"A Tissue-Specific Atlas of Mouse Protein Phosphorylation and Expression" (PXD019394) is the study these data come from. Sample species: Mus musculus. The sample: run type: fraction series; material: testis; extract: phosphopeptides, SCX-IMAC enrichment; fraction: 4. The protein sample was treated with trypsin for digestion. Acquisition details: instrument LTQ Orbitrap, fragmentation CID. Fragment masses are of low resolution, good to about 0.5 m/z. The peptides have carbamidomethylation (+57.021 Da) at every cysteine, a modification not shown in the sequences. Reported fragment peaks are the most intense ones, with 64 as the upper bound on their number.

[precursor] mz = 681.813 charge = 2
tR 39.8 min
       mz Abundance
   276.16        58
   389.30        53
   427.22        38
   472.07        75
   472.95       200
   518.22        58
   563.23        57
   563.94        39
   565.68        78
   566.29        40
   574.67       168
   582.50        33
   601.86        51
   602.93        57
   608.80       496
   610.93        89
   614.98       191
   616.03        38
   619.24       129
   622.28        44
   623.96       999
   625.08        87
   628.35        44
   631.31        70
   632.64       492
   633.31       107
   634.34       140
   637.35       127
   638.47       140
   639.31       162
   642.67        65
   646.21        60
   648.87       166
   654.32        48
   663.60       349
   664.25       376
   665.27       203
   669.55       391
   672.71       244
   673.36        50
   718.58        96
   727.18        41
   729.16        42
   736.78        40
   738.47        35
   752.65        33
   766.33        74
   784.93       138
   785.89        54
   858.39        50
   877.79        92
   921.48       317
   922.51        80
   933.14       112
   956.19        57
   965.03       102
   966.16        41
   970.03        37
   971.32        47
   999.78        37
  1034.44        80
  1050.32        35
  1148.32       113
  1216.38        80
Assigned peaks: y2 at 276.16, y3 at 389.30, y4 at 518.22, y9++ at 574.67, y5 at 619.24, p-H3PO4++ at 632.64, b6-H3PO4 at 646.21, p-H2O++ at 672.71, b6-NH3 at 727.18, y6 at 766.33, y7 at 933.14, b8-H2O at 956.19, y8 at 1034.44, y9-H3PO4 at 1050.32, y9 at 1148.32, b10 at 1216.38
Top candidate: LTNTS(ph)FTEIEK (0.80); or LTNT(ph)SFTEIEK (0.15)
The fragments leave the site open.
Protein's organism: Mus musculus